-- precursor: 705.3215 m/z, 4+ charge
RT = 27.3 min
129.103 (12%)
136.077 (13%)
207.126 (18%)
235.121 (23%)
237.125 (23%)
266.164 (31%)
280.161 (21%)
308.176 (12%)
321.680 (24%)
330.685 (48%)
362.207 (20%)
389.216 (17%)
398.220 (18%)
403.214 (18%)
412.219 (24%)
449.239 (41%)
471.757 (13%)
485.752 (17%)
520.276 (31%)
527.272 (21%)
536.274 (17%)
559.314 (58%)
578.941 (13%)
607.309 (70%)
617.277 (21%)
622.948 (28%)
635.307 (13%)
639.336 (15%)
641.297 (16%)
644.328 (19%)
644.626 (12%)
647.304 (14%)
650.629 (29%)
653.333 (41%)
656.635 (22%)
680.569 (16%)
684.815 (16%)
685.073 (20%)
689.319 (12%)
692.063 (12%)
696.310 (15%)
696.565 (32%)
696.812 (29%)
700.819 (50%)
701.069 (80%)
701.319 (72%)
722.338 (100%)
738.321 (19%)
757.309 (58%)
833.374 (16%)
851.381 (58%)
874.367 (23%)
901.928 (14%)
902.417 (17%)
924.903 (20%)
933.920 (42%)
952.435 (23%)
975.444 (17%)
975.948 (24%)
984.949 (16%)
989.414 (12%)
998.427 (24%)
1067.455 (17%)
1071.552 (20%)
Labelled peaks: [(129.103, "y1-H2O"), (136.077, "Imm-Y"), (207.126, "internal PH-CO"), (235.121, "internal PH"), (280.161, "b5²⁺"), (308.176, "b3-NH3"), (321.680, "b6-H2O²⁺"), (330.685, "b6²⁺"), (362.207, "y3"), (403.214, "b7-H2O²⁺"), (412.219, "b7²⁺"), (449.239, "y4"), (485.752, "b8²⁺"), (520.276, "y5"), (527.272, "b9-H2O²⁺"), (536.274, "b9²⁺"), (559.314, "b5"), (607.309, "y6"), (622.948, "b16³⁺"), (644.328, "b11-H2O²⁺"), (653.333, "b11²⁺"), (656.635, "b17³⁺"), (689.319, "precursor-CH4SO⁴⁺"), (700.819, "precursor-H2O⁴⁺"), (701.069, "precursor-NH3⁴⁺"), (701.319, "precursor-NH3⁴⁺ 13C"), (722.338, "y7"), (757.309, "y14²⁺"), (833.374, "y8-H2O"), (851.381, "y8"), (874.367, "y16²⁺"), (933.920, "b16²⁺"), (952.435, "y9"), (975.444, "b17-H2O²⁺"), (975.948, "b17-H2O²⁺ 13C"), (989.414, "y18-H2O²⁺"), (998.427, "y18²⁺"), (1067.455, "y10"), (1071.552, "b9")]
Peptide call: APRPHTYFTPHPDSM[Oxidation]DTEDSASSQK (0.99)
Modifications: oxidation on M15 | Formula: C119H176N34O44S | Monoisotopic mass: 2817.2300 Da | Error: +9.5 ppm | Explained intensity: 73% | Bonds covered: 14 of 24 | Organism: Homo sapiens | Stretches of unproven order: A1-H5, P10-H11, P12-M15, S23-K25

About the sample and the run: Organism of origin: Homo sapiens. The peptides come from proteins digested with trypsin. The peptide ions were fragmented by HCD.